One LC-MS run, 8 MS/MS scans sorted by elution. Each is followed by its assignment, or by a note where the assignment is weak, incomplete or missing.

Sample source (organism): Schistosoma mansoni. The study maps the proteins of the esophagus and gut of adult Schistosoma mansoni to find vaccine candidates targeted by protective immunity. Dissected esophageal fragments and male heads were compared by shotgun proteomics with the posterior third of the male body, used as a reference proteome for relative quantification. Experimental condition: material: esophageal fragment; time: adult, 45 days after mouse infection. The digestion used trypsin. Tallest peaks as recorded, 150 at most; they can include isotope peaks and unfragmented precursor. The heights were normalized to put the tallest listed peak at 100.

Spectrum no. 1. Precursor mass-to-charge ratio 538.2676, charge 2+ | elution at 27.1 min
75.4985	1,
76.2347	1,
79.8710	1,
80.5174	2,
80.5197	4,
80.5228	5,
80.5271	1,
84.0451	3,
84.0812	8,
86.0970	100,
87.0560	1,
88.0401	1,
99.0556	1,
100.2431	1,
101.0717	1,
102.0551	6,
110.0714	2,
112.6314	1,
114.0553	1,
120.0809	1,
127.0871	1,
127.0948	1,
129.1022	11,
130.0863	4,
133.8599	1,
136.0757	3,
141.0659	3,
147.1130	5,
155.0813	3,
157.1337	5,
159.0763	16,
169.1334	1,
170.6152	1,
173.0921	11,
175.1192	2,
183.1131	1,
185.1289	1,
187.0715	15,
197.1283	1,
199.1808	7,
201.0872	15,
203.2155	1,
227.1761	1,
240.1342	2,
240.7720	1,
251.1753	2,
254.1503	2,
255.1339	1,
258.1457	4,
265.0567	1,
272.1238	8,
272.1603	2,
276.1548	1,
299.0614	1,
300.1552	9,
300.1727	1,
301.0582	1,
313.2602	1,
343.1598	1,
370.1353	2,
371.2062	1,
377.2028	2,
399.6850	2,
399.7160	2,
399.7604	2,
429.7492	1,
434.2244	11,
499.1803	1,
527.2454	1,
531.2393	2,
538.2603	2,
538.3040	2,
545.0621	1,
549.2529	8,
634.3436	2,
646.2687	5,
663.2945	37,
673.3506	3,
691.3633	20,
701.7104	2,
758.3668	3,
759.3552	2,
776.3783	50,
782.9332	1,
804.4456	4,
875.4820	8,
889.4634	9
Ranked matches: {"DAIINN(deam)GTEK": "98%"}
Formula: C44H74N12O19; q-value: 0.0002; Organism: Schistosoma mansoni
Identified fragments: E-H2O immonium at 84.0451 | K-NH3 immonium at 84.0812 | L/I immonium at 86.0970 | N immonium at 87.0560 | a1 at 88.0401 | E immonium at 102.0551 | y1-H2O at 129.1022 | y1-NH3 at 130.0863 | y1 at 147.1130 | int AI-CO at 157.1337 | a2 at 159.0763 | int AI at 185.1289 | b2 at 187.0715 | int II-CO at 199.1808 | int II at 227.1761 | y2-H2O at 258.1457 | a3 at 272.1603 | y2 at 276.1548 | b3 at 300.1552 | int INN(deam) at 343.1598 | y3 at 377.2028 | y4 at 434.2244 | y5-H2O at 531.2393 | y5 at 549.2529 | y6-NH3 at 646.2687 | y6 at 663.2945 | y7-H2O at 758.3668 | y7-NH3 at 759.3552 | y7 at 776.3783 | y8 at 889.4634

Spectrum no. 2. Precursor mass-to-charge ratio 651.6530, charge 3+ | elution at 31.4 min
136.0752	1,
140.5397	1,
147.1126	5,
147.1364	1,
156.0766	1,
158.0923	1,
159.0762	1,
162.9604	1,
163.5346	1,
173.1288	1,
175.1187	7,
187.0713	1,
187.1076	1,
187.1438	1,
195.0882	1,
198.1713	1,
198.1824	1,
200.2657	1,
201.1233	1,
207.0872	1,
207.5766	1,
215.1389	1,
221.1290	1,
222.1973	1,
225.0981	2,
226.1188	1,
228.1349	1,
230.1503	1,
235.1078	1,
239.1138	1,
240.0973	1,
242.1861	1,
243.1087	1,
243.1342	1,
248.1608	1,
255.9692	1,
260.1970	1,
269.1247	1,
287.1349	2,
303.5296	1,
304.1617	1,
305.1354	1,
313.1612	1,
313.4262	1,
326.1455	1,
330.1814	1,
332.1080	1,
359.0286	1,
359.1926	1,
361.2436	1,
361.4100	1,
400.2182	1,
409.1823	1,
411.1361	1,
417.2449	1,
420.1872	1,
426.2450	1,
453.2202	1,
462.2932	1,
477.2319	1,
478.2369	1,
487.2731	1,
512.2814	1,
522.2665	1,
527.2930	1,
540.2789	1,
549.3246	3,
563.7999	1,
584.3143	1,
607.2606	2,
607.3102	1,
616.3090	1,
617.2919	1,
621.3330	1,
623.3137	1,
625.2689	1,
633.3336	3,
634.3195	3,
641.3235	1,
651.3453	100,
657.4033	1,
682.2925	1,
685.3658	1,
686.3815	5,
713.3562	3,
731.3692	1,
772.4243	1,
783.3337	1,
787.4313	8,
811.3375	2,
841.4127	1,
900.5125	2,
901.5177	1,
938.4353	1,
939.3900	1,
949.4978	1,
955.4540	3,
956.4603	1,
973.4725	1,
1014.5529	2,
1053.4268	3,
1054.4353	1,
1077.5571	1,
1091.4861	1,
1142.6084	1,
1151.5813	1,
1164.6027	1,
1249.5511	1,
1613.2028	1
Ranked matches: {"SRS(ph)LTGEQNLTHSTTLK": "50%", "S(ph)RSLTGEQNLTHSTTLK": "45%"}
Positional isomers that this scan does not fully resolve.
Identified fragments, taking the likeliest candidate: y1 at 147.1126 | int TG at 159.0762 | int GE at 187.0713 | int LT-CO at 187.1438 | int HS-H2O at 207.0872 | int LT at 215.1389 | int HS at 225.0981 | int NL at 228.1349 | int TH at 239.1138 | y2-H2O at 242.1861 | int QN at 243.1087 | y2 at 260.1970 | b3-H3PO4 at 313.1612 | int THS at 326.1455 | y3 at 361.2436 | b3 at 411.1361 | b4-H3PO4 at 426.2450 | y4 at 462.2932 | b5-H3PO4 at 527.2930 | y5 at 549.3246 | b6-H3PO4 at 584.3143 | b5-H2O at 607.2606 | b5 at 625.2689 | b6 at 682.2925 | y6 at 686.3815 | b7-H3PO4 at 713.3562 | a7 at 783.3337 | y7 at 787.4313 | b7 at 811.3375 | b8-H3PO4 at 841.4127 | y8 at 900.5125 | y8 iso1 at 901.5177 | b8 at 939.3900 | b9-H3PO4 at 955.4540 | b9-H3PO4 iso1 at 956.4603 | y9 at 1014.5529 | b9 at 1053.4268 | b9 iso1 at 1054.4353 | y10 at 1142.6084 | b11-H2O at 1249.5511

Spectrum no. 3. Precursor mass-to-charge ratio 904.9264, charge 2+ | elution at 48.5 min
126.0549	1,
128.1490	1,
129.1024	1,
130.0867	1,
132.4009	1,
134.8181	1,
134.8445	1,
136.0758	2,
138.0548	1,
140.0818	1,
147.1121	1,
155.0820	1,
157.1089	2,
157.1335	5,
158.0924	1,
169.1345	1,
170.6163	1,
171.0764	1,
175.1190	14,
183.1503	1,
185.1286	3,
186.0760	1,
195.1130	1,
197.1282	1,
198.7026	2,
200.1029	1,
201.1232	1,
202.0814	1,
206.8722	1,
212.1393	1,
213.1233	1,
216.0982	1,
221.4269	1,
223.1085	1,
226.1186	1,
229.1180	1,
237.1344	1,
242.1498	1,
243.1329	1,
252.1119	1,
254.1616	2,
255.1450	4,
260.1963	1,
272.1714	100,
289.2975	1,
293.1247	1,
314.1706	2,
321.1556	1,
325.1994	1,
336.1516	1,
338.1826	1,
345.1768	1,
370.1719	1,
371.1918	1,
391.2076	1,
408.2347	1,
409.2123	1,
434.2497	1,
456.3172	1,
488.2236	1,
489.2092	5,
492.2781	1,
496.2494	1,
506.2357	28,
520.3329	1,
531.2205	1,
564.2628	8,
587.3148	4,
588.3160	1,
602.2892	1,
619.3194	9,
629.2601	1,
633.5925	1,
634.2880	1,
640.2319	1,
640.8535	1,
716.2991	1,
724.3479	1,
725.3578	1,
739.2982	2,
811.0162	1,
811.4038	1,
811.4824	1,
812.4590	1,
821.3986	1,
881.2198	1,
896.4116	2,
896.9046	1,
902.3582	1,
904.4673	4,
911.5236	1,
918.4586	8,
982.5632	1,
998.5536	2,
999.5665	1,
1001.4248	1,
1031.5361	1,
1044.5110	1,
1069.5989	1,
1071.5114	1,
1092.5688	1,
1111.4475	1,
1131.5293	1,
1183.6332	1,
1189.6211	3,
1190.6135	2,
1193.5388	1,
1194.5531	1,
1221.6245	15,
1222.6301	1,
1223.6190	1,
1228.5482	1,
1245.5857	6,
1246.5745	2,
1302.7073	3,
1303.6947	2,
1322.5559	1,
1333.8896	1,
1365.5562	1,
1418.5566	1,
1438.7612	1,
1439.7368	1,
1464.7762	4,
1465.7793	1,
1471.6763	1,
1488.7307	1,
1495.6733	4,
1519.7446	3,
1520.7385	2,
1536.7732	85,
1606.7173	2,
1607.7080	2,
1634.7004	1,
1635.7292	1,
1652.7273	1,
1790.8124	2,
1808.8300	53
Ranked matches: {"AIEIDNSGYISQASYR with a sodium ion in place of a proton (+21.982 Da); the site is not settled": "40%"}
Identified fragments: Y immonium at 136.0758 | y1-H2O at 157.1089 | a2 at 157.1335 | y1-NH3 at 158.0924 | y1 at 175.1190 | b2 at 185.1286 | b3 at 314.1706 | y2-NH3 at 321.1556 | y2 at 338.1826 | y4 at 496.2494 | b5 at 564.2628 | parent-NH3^2 at 896.4116 | y9 at 1044.5110 | y11-NH3 at 1228.5482 | y11 at 1245.5857 | y12-NH3 at 1365.5562 | b14 at 1471.6763 | y13 at 1495.6733 | y14-H2O at 1606.7173 | y14-H2O iso1 at 1607.7080 | parent at 1808.8300

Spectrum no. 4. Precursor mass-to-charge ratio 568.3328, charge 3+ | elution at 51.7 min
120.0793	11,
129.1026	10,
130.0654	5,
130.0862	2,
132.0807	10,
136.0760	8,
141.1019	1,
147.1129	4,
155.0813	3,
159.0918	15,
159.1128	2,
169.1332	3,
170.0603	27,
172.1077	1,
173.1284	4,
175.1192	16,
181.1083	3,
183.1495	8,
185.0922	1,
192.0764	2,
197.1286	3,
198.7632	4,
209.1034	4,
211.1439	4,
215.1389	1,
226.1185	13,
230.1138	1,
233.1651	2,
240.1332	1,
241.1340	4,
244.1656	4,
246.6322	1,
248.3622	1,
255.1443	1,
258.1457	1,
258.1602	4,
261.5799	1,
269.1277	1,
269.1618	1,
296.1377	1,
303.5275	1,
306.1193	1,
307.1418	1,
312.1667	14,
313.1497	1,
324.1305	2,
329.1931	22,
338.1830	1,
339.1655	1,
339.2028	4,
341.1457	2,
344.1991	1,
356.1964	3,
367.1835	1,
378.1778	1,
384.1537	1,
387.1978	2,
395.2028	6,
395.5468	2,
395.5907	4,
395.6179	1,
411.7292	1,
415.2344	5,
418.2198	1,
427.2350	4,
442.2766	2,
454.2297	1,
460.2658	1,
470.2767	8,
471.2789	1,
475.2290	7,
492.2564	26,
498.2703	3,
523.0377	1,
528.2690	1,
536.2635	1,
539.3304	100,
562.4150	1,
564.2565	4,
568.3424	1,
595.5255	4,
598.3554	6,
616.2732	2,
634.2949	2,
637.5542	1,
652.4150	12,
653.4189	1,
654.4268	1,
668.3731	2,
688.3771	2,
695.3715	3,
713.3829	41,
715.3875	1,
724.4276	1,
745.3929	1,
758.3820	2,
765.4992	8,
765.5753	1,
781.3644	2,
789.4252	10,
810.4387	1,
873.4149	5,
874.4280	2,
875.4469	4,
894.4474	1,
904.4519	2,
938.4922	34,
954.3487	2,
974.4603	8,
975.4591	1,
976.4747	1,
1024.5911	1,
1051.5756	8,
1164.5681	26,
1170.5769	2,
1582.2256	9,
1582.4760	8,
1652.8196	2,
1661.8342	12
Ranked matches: no peptide assigned

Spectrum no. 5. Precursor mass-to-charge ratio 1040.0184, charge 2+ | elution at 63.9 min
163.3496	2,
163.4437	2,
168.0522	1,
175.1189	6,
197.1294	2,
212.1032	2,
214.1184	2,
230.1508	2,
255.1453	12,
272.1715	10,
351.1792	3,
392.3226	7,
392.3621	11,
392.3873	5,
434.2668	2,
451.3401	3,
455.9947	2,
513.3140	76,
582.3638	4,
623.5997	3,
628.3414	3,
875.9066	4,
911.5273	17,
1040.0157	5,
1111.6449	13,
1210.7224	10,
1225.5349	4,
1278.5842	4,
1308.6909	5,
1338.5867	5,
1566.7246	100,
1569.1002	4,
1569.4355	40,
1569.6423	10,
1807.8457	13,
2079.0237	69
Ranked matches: {"C(cam)DNEPN(-nh3)RVTVGLLDLQPR": "35%", "C(cam)DN(-nh3)EPNRVTVGLLDLQPR": "35%"}
Positional isomers that this scan does not fully resolve.
Identified fragments, taking the likeliest candidate: y1 at 175.1189 | y2-NH3 at 255.1453 | y2 at 272.1715 | int PN(-nh3)R at 351.1792 | y4 at 513.3140 | y5 at 628.3414 | y8 at 911.5273 | parent^2 at 1040.0157 | y10 at 1111.6449 | y11 at 1210.7224 | b11 at 1225.5349 | b14 at 1566.7246 | b16 at 1807.8457 | parent at 2079.0237

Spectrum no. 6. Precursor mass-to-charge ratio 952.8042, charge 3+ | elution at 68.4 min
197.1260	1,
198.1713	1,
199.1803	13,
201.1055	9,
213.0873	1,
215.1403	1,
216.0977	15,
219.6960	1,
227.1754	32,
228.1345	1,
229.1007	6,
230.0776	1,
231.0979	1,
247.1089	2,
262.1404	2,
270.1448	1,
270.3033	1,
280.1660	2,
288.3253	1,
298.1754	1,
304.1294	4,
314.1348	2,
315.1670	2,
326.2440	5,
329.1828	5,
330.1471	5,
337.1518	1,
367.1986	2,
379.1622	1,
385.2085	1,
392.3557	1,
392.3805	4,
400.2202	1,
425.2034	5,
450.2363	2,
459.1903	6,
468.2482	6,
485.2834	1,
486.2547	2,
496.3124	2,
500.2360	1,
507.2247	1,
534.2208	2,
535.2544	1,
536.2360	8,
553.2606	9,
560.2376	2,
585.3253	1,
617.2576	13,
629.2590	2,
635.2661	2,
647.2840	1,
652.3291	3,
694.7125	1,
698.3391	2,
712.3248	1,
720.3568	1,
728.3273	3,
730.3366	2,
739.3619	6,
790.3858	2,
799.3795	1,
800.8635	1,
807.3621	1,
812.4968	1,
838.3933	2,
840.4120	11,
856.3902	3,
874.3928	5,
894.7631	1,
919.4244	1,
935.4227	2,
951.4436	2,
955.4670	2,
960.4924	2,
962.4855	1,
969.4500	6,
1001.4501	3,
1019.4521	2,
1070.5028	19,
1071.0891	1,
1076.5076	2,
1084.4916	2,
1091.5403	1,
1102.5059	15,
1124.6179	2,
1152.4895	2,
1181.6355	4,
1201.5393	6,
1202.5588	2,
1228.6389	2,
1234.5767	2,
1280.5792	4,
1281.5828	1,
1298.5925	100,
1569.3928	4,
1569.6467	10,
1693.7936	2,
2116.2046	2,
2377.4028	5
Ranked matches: {"IIVPSLSTPDTGYTIPMTETSVQYDK": "90%"}
Formula: C127H202N28O44S; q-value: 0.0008; Organism: Schistosoma mansoni
Identified fragments: a2 at 199.1803 | int PM-CO at 201.1055 | int PD at 213.0873 | int TI at 215.1403 | b2 at 227.1754 | int VQ at 228.1345 | int PM at 229.1007 | int TE at 231.0979 | y2 at 262.1404 | int PSL-H2O at 280.1660 | int PSL at 298.1754 | int TPD at 314.1348 | int SVQ at 315.1670 | b3 at 326.2440 | int PMT at 330.1471 | int PSLS at 385.2085 | y3 at 425.2034 | int PMTE at 459.1903 | int PSLST at 486.2547 | int PDTGY at 534.2208 | y4-H2O at 535.2544 | y4-NH3 at 536.2360 | y4 at 553.2606 | int PMTET at 560.2376 | int PDTGYT at 635.2661 | y5 at 652.3291 | y6 at 739.3619 | y14^2 at 838.3933 | y7 at 840.4120 | y8 at 969.4500 | y9 at 1070.5028 | b11 at 1124.6179 | b12 at 1181.6355 | y10 at 1201.5393 | y11-H2O at 1280.5792 | y11-H2O iso1 at 1281.5828 | y11 at 1298.5925

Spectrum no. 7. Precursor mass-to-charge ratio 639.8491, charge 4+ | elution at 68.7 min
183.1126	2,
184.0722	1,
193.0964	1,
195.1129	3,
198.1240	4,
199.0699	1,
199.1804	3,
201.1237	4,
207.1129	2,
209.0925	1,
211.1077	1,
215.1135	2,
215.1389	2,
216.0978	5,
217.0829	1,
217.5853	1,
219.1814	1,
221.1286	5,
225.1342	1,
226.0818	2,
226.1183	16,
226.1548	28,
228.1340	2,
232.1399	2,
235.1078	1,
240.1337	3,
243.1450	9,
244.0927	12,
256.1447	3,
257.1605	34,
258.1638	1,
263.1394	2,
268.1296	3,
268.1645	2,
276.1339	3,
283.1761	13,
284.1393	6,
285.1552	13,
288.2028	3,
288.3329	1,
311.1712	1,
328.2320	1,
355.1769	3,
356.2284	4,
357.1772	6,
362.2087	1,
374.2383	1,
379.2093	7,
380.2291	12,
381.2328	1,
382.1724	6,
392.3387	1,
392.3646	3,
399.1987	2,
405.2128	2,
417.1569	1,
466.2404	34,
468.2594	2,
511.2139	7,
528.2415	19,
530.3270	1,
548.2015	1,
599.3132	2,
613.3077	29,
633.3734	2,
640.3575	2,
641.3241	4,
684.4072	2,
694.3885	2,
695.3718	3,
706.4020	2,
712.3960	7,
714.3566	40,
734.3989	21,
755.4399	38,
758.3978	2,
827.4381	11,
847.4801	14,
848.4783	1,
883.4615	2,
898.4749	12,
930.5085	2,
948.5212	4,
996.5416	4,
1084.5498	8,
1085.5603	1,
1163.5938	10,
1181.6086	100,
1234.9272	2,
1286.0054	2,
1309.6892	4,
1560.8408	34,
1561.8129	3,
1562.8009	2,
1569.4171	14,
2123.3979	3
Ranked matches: {"(cam)-NLNEINKIPGPKPWALTFSFGR": "60%"}
Identified fragments: int FS-CO at 207.1129 | y2-NH3 at 215.1135 | int LT at 215.1389 | int NE-CO at 216.0978 | int NE-H2O at 226.0818 | int PK at 226.1548 | int LN at 228.1340 | y2 at 232.1399 | int FS at 235.1078 | int NK at 243.1450 | int NE at 244.0927 | int PW-CO at 256.1447 | a2 at 257.1605 | a2 iso1 at 258.1638 | b2-NH3 at 268.1296 | int IPG at 268.1645 | int GPK at 283.1761 | int PW at 284.1393 | b2 at 285.1552 | int PWA at 355.1769 | int INK at 356.2284 | int LNE at 357.1772 | int LTF at 362.2087 | y3 at 379.2093 | int PGPK at 380.2291 | int PGPK iso1 at 381.2328 | b3-NH3 at 382.1724 | b3 at 399.1987 | y7-H2O^2 at 405.2128 | y4 at 466.2404 | int PWAL at 468.2594 | b4-NH3 at 511.2139 | b4 at 528.2415 | y5 at 613.3077 | y12-NH3^2 at 695.3718 | y6 at 714.3566 | y7 at 827.4381 | b7 at 883.4615 | y8 at 898.4749 | b8 at 996.5416 | y9 at 1084.5498 | y9 iso1 at 1085.5603 | y10-H2O at 1163.5938 | y10 at 1181.6086 | y11 at 1309.6892 | y14 at 1560.8408

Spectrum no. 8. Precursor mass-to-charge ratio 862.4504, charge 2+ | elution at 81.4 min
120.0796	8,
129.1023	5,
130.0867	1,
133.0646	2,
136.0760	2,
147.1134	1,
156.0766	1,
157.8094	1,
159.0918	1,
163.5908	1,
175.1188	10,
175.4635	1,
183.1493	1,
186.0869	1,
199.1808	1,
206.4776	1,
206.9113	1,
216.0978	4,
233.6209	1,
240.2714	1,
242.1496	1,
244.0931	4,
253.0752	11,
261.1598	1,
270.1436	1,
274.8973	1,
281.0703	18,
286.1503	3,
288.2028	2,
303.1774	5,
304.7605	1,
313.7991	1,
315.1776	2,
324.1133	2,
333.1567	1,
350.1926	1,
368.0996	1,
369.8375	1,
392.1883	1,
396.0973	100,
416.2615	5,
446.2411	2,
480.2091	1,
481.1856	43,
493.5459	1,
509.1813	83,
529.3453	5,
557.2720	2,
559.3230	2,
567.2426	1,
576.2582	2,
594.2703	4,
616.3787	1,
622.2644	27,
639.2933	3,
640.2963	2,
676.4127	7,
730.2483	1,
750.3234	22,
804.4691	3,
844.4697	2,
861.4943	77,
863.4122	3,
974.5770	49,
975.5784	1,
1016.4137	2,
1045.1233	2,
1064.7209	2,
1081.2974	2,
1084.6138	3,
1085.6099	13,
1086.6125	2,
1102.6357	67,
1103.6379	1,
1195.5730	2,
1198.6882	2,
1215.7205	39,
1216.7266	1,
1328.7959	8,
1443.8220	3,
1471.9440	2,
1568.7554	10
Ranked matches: {"C(pyrocam)HDLLQIGQFLIQR": "75%"}
Identified fragments: F immonium at 120.0796 | y1 at 175.1188 | int GQ at 186.0869 | int LQ at 242.1496 | a2 at 253.0752 | int FL at 261.1598 | b2 at 281.0703 | y2-NH3 at 286.1503 | y2 at 303.1774 | int GQF at 333.1567 | a3 at 368.0996 | b3 at 396.0973 | y3 at 416.2615 | int IGQF at 446.2411 | a4 at 481.1856 | b4 at 509.1813 | y4 at 529.3453 | a5 at 594.2703 | b5 at 622.2644 | y5 at 676.4127 | b6 at 750.3234 | y6 at 804.4691 | y7-NH3 at 844.4697 | y8 at 974.5770 | y8 iso1 at 975.5784 | y9-NH3 at 1085.6099 | y9-NH3 iso1 at 1086.6125 | y9 at 1102.6357 | y9 iso1 at 1103.6379 | y10-NH3 at 1198.6882 | y10 at 1215.7205 | y10 iso1 at 1216.7266 | y11 at 1328.7959 | y12 at 1443.8220